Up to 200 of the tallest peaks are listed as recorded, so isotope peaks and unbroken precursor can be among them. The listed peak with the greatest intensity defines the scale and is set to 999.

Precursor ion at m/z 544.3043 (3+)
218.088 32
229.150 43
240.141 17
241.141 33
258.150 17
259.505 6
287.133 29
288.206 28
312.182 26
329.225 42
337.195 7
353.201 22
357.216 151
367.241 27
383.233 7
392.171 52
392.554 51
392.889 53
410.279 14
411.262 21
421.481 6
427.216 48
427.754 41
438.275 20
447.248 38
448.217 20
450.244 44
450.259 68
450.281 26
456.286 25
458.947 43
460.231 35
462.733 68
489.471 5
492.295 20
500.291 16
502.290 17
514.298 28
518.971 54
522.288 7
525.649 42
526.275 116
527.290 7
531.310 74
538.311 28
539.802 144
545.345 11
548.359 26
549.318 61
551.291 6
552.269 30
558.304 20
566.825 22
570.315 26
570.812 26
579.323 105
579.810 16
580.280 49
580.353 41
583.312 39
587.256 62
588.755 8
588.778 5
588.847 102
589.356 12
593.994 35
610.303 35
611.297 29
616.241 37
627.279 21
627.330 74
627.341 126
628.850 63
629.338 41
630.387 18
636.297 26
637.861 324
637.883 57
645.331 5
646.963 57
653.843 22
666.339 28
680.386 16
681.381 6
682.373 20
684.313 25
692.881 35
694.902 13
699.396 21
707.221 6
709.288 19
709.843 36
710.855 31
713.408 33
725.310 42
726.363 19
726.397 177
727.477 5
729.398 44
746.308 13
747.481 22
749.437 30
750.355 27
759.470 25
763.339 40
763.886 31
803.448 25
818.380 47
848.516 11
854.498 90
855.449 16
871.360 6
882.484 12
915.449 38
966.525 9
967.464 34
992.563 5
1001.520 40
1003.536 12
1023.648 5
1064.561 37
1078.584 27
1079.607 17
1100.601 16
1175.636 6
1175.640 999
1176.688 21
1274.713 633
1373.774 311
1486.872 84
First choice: GSLVVPSHKVTVHDR
Conf.: confident, 99%
Mods: none | Elemental formula: C71H119N23O21 | Monoisotopic mass: 1629.8951 Da | Precursor error: -2.5 ppm | Explained intensity: 55% | Backbone bonds with an ion: 10 of 14 | Protein match: Ferredoxin C 2, chloroplastic (FDC2, Q9C7Y4) | Taxon: Arabidopsis thaliana | Measured neutral mass: 1629.891 Da | Order not shown by the fragments: G1-S2, S7-H8, H13-R15
Fragment matches:
240.14: b(3)-H2O
258.15: b(3)
357.22: b(4)
383.23: int. VVPS
427.22: y(3)
427.75: y(7)++
438.28: b(5)-H2O
456.29: b(5)
526.28: y(4)
538.31: precursor-H2O+++
539.80: y(9)++
549.32: int. PSHKV
579.32: y(10)-H2O++
579.81: y(10)-NH3++
610.30: y(5)-NH3
627.33: y(5)
628.85: y(11)-H2O++
629.34: y(11)-NH3++
637.86: y(11)++
726.40: y(6)
854.50: y(7)
1078.58: y(9)
1175.64: y(10)
1274.71: y(11)
1373.77: y(12)
1486.87: y(13)

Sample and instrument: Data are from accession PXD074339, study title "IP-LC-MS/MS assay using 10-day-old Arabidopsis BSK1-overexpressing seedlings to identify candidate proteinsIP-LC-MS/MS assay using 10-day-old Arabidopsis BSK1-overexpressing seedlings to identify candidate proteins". The sample analysed here came from Arabidopsis thaliana. The sample: material: seedlings; time: 10 days; extract: anti-GFP immunoprecipitation. Enzyme used for proteolysis: trypsin. Tandem mass spectra were obtained on timsTOF Pro by means of CID fragmentation.